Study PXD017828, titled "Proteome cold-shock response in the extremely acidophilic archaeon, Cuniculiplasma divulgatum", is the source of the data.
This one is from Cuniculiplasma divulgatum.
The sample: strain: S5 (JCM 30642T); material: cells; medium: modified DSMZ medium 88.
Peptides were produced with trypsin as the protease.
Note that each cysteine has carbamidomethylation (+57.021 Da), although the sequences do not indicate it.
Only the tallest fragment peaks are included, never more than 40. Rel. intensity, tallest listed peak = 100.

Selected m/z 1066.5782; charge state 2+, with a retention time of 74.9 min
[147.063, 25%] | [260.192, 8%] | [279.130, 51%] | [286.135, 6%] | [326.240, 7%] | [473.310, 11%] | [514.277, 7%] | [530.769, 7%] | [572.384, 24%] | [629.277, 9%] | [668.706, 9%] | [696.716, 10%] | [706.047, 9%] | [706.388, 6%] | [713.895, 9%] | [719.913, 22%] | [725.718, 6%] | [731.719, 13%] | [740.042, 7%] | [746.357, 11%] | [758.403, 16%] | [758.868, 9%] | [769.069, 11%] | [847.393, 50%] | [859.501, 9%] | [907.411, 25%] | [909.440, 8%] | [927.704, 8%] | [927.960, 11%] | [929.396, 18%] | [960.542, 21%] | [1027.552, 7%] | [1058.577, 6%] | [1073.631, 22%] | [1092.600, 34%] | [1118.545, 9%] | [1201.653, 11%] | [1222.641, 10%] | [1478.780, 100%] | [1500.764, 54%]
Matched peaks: [(859.501, "y8"), (960.542, "y9 +T"), (1073.631, "y10 +I"), (847.393, "b8")]
Sequence: M[+15.9949]LVDSLGDIVITNDGVTILK [90%]
Modifications: oxidation on M1 | Calculated mass: 2131.1446 Da | Mass error: -1.3 ppm | Intensity explained: 15% | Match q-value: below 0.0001 | Order taken from the database: M1-D8, I9-V10, N13-K20